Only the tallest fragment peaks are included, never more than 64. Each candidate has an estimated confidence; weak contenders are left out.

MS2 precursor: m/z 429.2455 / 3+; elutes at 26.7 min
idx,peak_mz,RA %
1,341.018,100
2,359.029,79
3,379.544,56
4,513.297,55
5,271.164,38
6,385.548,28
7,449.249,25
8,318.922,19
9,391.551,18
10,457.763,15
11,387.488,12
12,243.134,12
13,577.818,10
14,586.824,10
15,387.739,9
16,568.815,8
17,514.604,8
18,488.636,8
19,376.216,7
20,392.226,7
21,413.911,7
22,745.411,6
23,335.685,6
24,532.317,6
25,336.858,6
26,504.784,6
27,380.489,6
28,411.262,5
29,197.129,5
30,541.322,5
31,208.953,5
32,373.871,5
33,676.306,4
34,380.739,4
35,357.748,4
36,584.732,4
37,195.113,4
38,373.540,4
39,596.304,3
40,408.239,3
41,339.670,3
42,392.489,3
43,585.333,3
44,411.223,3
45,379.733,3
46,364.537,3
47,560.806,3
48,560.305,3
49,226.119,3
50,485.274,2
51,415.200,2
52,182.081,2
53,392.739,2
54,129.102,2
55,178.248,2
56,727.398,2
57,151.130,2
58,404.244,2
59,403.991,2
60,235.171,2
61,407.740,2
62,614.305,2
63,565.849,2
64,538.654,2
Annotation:
m/z 745.411: y6
m/z 541.322: b4
m/z 271.164: b4^2
m/z 335.685: b5^2
m/z 392.226: b6^2
m/z 449.249: b7^2
m/z 513.297: b8^2
m/z 577.818: b9^2
m/z 243.134: y2-18
m/z 485.274: y4-18
m/z 727.398: y6-18
m/z 504.784: b8-17^2
m/z 568.815: b9-18^2
Candidate sequences:
  RRIDEINKEL (99%)
PTMs: none | Formula: C54H96N18O18 | Calculated mass: 1284.7150 Da | Protein's organism: Homo sapiens | Precursor neutral mass: 1284.715 Da | Order not shown by the fragments: R1-D4

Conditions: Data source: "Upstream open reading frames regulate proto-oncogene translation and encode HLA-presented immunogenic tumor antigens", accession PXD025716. Organism: Homo sapiens. Sample details: material: CD34-enriched hematopoietic progenitor cells from mobilized blood; clinical group: benign (no hematological malignancy); extract: HLA class I peptides (W6/32 immunoaffinity); method: nano-LC-MS/MS, Orbitrap Fusion Lumos, CID, positive. The spectra come from peptides that were not subjected to protease digestion. Peptides were fragmented with CID.